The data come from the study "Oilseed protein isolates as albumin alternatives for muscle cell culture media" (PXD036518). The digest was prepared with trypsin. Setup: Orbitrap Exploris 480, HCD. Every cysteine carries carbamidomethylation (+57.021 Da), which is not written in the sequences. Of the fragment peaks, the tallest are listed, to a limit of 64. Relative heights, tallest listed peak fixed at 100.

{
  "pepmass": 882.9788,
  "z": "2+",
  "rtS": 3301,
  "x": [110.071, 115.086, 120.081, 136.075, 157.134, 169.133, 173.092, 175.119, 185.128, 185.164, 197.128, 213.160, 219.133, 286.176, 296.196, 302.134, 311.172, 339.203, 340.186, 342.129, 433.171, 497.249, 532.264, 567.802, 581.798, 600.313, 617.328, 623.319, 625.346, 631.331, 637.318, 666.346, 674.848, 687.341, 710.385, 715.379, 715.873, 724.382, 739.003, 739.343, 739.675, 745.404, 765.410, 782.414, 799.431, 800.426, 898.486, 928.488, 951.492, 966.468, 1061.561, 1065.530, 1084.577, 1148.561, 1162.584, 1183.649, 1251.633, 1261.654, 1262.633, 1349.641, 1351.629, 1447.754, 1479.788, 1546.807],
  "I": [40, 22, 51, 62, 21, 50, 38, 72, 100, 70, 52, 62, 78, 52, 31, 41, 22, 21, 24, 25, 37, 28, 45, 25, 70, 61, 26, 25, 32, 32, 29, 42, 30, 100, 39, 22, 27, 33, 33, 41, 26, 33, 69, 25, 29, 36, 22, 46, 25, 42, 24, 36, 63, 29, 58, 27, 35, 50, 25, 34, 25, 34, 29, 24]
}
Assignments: 185.128 is b2; 219.133 is y2; 286.176 is b3; 1251.633 is b11; 1447.754 is b13; 724.382 is b13²⁺; 625.346 is PVNWK internal; 296.196 is PVV internal; 674.848 is b12²⁺; 637.318 is PDEPVV internal; 1479.788 is y13; 497.249 is PVNW internal; 715.873 is b13-NH3²⁺; 342.129 is PDE internal; 782.414 is b7; 715.379 is b13-H2O²⁺; 311.172 is PVN internal; 157.134 is a2
Likeliest peptide: IATPVNWKPDEPVVIS
Assignment confidence: fairly confident
Other candidates: nothing close
Molecular formula: C82H129N19O24
Theoretical neutral mass: 1763.9458 Da
Intensity explained: 26%
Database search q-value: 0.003
Neutral mass: 1763.943 Da
Cleavage: one end was not made by the enzyme